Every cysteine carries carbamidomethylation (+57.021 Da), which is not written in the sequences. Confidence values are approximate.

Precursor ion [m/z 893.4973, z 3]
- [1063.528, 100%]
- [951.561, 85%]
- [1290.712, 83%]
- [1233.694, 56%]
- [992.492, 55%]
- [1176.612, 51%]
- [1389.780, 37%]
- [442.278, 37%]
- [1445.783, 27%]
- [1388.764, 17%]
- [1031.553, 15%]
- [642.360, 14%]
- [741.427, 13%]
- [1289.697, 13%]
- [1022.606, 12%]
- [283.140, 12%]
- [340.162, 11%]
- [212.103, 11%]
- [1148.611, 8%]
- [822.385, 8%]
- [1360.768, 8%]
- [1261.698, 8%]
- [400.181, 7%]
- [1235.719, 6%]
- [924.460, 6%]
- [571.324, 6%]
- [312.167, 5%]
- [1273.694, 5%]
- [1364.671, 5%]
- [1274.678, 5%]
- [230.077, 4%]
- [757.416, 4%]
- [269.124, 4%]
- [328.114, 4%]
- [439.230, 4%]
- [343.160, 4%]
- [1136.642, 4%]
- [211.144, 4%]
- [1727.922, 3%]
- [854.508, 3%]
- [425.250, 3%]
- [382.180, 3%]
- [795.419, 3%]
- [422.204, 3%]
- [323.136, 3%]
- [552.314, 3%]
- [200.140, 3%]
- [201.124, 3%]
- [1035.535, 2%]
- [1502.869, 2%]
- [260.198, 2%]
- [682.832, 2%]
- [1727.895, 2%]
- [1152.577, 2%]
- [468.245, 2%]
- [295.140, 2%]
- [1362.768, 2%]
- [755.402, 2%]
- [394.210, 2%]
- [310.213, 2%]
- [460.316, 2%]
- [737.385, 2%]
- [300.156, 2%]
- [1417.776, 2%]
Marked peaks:
442.278: y4
571.324: y5 +E
642.360: y6 +A
741.427: y7 +V
854.508: y8 +I
951.561: y9 +P
1022.606: y10 +A
1136.642: y11 +N
1233.694: y12 +P
1290.712: y13 +G
1389.780: y14 +V
1502.869: y15 +L
382.180: b4
822.385: b10
992.492: b12 +AV
1063.528: b13 +A
1176.612: b14 +L
1289.697: b15 +L
1388.764: b16 +V
1445.783: b17 +G
1727.922: b20 +PNA
425.250: y4-NH3
1273.694: y13-NH3
1035.535: a13
1148.611: a14
1261.698: a15
1360.768: a16
211.144: internal PI
212.103: internal PN
269.124: internal GPN
283.140: internal PNA
300.156: internal VAE
310.213: internal PIV
340.162: internal GPNA
Call: GN(-17.03)ARPTGGAGAVALLVGPNAPIVAEPGLR
Certainty: favoured, 70%
Lower-ranked matches: nothing close
Precursor neutral mass: 2677.470 Da

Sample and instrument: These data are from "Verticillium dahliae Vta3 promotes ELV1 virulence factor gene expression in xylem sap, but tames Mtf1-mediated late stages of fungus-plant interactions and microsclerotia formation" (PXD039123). Organism(s): Verticillium dahliae JR2. Mycelium grown 5 days in potato dextrose medium; protein extraction, GFP-Trap agarose pull-down, chloroform-methanol extraction, trypsin digest with RapiGest, StageTip cleanup; nanoLC-MS/MS on Q Exactive HF (HCD), MaxQuant/Perseus label-free analysis. Sample conditions: strain: JR2; material: mycelium; medium: potato dextrose medium; time: 5 days growth; extract: GFP-Trap pull-down eluate. The enzyme used for digestion was trypsin. Which instrument? Q Exactive HF. Multiply charged fragments may be listed at their singly charged m/z, since the data were charge-deconvoluted.